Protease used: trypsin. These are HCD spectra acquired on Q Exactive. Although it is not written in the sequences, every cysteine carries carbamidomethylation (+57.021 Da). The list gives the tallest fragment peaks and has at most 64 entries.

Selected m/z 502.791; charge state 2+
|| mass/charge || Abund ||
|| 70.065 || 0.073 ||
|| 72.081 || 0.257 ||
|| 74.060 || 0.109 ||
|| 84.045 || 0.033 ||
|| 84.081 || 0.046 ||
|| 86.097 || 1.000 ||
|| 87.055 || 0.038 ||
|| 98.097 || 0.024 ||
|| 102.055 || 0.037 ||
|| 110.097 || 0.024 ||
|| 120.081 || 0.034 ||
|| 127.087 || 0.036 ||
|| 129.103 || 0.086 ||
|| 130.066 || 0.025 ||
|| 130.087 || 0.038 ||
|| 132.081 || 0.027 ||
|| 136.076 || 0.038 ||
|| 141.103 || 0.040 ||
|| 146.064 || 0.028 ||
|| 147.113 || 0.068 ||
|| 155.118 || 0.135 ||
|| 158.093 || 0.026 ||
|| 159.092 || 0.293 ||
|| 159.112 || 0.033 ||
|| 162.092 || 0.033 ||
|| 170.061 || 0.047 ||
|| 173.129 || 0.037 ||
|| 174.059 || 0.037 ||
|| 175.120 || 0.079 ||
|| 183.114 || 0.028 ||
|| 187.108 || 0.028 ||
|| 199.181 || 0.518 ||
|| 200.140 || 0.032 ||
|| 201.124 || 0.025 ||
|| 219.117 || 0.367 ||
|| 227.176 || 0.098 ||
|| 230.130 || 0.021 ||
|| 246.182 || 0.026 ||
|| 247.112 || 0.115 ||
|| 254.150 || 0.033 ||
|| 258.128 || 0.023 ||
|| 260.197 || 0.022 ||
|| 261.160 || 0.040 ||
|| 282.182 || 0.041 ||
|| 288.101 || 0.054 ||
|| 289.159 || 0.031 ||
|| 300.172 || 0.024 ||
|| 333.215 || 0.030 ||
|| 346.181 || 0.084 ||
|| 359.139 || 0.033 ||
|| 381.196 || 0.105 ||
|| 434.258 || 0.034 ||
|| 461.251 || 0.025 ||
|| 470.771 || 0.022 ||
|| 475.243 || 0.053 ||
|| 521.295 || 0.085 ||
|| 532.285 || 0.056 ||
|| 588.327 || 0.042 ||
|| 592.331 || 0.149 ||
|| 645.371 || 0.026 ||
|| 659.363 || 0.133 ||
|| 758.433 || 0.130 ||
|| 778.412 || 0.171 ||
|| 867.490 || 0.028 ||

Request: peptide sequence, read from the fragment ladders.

With a charge of 2+, the precursor at m/z 502.791 amounts to 1003.567 Da as a neutral molecule.

We read the y series from the C-terminus, starting from water plus a proton (19.018):
y1 147.113: +128.095 = K
y2 246.182: +99.069 = V
y3 333.215: +87.033 = S
y4 434.258: +101.043 = T
y5 521.295: +87.037 = S
y6 592.331: +71.036 = A
y7 778.412: +186.081 = W
The gap from the last y ion to the whole peptide (MH+) is 226.16, which corresponds to tentatively L/I + L/I

That gives [226.16]WASTSVK; these steps do not settle the rest.

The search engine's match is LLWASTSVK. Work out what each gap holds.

Gap 226.16 -> LL (226.168)
Its calculated mass is 1003.570 Da, and the precursor gives 1003.567.

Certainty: near certain
Interpreted peaks: [(72.081, "immonium V"), (74.060, "immonium T"), (84.081, "immonium K-NH3"), (86.097, "immonium L/I"), (129.103, "y1-H2O"), (130.087, "y1-NH3"), (147.113, "y1"), (159.092, "immonium W"), (159.112, "int. SV-CO"), (187.108, "int. SV"), (199.181, "a2"), (227.176, "b2"), (246.182, "y2"), (300.172, "int. LW"), (333.215, "y3"), (381.196, "y7-NH3++"), (434.258, "y4"), (521.295, "y5"), (592.331, "y6"), (778.412, "y7")]